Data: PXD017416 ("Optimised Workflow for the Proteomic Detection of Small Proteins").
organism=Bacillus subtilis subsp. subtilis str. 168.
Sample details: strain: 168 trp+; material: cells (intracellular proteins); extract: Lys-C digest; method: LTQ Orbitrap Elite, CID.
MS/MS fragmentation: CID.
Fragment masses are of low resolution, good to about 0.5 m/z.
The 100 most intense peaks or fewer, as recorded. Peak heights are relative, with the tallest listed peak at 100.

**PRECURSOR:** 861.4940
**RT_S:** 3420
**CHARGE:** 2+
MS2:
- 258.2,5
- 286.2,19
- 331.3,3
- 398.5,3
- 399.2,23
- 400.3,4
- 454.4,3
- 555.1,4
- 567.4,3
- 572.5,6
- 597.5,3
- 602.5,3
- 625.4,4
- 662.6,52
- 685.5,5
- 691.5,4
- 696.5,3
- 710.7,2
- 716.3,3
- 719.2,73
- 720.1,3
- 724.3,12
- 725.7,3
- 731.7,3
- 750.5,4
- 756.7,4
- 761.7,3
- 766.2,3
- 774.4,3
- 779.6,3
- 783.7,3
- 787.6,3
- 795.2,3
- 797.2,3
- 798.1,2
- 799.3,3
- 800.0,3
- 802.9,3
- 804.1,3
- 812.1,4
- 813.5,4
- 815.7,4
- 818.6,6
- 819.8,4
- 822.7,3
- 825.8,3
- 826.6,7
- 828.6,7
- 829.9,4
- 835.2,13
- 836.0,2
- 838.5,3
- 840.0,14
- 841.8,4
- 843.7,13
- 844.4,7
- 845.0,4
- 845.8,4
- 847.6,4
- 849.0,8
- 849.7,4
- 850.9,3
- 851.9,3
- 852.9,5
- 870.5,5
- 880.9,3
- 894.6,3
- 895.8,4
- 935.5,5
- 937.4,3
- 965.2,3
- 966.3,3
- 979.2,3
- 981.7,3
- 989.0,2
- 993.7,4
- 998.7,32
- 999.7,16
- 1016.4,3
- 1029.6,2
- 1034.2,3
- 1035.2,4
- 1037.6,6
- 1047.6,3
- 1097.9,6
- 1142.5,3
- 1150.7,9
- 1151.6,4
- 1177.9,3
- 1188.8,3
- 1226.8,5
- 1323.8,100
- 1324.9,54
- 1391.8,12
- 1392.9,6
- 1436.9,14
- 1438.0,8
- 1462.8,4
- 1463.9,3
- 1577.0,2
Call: (cam)-VELPEVQNAIQIALK
Confidence in the match: 0.60
Other possibilities: VE(cam)LPEVQNAIQIALK (0.10)
Neutral mass: 1720.973 Da
Interpreted peaks (best match): a2 at 258.2; b2 at 286.2; y3 at 331.3; b3 at 399.2; b3 isotope at 400.3; y5 at 572.5; a5 at 597.5; b5 at 625.4; y12++ at 662.6; y6 at 685.5; a6 at 696.5; y13++ at 719.2; b6 at 724.3; y8 at 870.5; y9-NH3 at 981.7; y9 at 998.7; y9 isotope at 999.7; b9 at 1037.6; b10 at 1150.7; b10 isotope at 1151.6; y11 at 1226.8; y12 at 1323.8; y12 isotope at 1324.9; b12 at 1391.8; b12 isotope at 1392.9; y13 at 1436.9; y13 isotope at 1438.0; b13 at 1462.8; b13 isotope at 1463.9